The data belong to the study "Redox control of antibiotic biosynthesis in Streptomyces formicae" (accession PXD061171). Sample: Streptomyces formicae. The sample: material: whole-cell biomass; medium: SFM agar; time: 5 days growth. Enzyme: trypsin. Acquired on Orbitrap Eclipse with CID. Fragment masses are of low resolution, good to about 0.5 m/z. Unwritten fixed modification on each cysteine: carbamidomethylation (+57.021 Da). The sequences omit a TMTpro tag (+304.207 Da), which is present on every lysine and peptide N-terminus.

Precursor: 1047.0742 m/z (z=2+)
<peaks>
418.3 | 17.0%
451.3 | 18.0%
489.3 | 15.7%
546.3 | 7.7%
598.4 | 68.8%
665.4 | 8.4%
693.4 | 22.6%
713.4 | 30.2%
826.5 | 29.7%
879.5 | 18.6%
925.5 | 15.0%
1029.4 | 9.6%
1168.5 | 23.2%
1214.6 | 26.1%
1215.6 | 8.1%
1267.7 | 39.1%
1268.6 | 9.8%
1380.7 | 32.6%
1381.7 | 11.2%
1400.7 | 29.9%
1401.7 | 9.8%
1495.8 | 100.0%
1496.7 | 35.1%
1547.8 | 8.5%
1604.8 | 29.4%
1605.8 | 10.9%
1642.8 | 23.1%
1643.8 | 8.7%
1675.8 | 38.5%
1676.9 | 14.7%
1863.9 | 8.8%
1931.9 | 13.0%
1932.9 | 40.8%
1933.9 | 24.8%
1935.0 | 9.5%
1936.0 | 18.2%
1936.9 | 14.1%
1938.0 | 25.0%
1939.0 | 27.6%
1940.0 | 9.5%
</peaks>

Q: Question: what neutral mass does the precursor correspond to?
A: The m/z less the proton mass (1.00728), all multiplied by 2, is 2092.134 Da.

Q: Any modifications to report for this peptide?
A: Modifications to report: none.

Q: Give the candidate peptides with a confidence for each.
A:
* LAGFWCEVLDFK, probability 0.99

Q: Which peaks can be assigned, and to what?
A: 451.3 (y(1)), 598.4 (y(2)), 713.4 (y(3)), 826.5 (y(4)), 925.5 (y(5)), 1214.6 (y(7)), 1400.7 (y(8)), 1547.8 (y(9)), 1604.8 (y(10)), 1675.8 (y(11)), 418.3 (b(1)), 489.3 (b(2)), 546.3 (b(3)), 693.4 (b(4)), 879.5 (b(5)), 1168.5 (b(7)), 1267.7 (b(8)), 1380.7 (b(9)), 1495.8 (b(10)), 1642.8 (b(11)), 665.4 (a(4)), 1215.6 (y(7) 13C), 1268.6 (b(8) 13C), 1381.7 (b(9) 13C), 1401.7 (y(8) 13C), 1496.7 (b(10) 13C), 1605.8 (y(10) 13C), 1643.8 (b(11) 13C), 1676.9 (y(11) 13C)

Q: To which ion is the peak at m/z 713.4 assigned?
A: What appears at m/z 713.4 is y(3), namely the last 3 residues (DFK), charge 1+.